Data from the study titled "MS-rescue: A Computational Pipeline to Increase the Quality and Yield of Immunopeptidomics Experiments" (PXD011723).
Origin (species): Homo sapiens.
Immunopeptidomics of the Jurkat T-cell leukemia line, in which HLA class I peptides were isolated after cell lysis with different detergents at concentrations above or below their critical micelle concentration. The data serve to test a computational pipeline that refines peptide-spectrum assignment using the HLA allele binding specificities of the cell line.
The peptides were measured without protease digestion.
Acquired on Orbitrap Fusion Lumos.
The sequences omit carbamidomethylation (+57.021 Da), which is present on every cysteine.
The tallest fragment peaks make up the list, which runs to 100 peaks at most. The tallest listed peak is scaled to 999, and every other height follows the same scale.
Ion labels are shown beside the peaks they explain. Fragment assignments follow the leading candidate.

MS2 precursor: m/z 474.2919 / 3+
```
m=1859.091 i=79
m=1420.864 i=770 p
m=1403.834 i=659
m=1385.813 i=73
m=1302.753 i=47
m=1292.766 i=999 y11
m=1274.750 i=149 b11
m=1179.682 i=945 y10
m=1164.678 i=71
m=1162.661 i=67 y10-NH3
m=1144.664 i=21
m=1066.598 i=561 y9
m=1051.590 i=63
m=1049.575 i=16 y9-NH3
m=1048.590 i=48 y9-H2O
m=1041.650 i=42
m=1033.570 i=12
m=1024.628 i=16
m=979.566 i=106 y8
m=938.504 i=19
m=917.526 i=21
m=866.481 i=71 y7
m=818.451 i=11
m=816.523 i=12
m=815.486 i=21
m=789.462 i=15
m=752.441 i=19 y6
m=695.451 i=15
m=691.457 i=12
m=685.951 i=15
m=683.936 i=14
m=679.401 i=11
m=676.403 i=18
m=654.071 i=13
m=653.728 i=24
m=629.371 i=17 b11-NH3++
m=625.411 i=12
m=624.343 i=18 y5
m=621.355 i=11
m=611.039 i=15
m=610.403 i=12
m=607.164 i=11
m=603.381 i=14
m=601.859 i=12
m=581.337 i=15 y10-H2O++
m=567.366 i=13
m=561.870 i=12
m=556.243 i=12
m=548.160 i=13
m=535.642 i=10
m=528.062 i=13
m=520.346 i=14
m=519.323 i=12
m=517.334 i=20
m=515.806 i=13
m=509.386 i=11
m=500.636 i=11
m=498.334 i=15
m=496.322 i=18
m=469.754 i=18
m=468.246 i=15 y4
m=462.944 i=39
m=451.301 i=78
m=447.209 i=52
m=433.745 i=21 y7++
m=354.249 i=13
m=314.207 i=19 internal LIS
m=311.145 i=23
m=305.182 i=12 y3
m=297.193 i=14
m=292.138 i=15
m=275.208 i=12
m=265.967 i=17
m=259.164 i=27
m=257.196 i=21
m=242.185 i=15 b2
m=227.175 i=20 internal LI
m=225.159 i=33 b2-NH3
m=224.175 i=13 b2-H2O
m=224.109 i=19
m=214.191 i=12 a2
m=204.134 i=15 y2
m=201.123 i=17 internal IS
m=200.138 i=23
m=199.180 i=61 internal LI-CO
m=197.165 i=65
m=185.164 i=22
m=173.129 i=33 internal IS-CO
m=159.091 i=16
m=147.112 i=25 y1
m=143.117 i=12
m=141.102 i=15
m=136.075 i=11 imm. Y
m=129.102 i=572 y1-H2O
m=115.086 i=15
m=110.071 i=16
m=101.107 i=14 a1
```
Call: KLISINKRYTGK 99%
Modifications: none; Chemical formula: C64H113N19O17; Explained intensity: 69%; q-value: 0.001; Protein: FAD-dependent oxidoreductase domain-containing protein 2 (FOXRED2, Q8IWF2); Position in protein: 77-88; Species: Homo sapiens; Neutral mass: 1419.854 Da; Order taken from the database: none